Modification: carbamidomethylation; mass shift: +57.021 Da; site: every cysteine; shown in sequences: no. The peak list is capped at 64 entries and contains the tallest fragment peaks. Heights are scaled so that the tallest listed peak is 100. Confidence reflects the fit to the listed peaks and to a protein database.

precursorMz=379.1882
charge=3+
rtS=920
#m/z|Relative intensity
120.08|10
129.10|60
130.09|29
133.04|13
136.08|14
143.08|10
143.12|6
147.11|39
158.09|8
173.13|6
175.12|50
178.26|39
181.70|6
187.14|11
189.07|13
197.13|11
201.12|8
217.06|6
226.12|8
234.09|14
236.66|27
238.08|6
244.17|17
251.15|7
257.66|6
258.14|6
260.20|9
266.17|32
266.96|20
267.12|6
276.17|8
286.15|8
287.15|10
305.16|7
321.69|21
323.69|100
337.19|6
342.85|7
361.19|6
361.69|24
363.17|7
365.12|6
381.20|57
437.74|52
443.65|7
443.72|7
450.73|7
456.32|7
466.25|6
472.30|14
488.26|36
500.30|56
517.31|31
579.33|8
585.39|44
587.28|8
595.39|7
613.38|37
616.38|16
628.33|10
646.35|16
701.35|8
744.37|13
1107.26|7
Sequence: CTIDDRVTR
Reliability: high, 99%
Modifications: only the fixed ones
Calculated monoisotopic mass: 1134.5452 Da
Precursor error: -2.1 ppm
Matched intensity: 33%
Backbone bonds with an ion: 7 of 8
From protein: Opioid binding protein/cell adhesion molecule-like (Opcml, G5E8G3)
Position in protein: 57-65
Species: Mus musculus
Observed mass: 1134.543 Da
Ion assignments: y1 175.12, y2 276.17, y4++ 266.17, y5++ 323.69, y6++ 381.20, y7++ 437.74, y8++ 488.26, y1-NH3 158.09, y4-NH3++ 257.66, y6-NH3 744.37, a1 133.04, a2 234.09

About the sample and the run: Origin (species): Mus musculus. Sample details: material: brain; time: adult; extract: 80S ribosome (monosome) proteins. The sample was digested using trypsin. The fragmentation method was HCD, and the measurements were made on Orbitrap Fusion Lumos.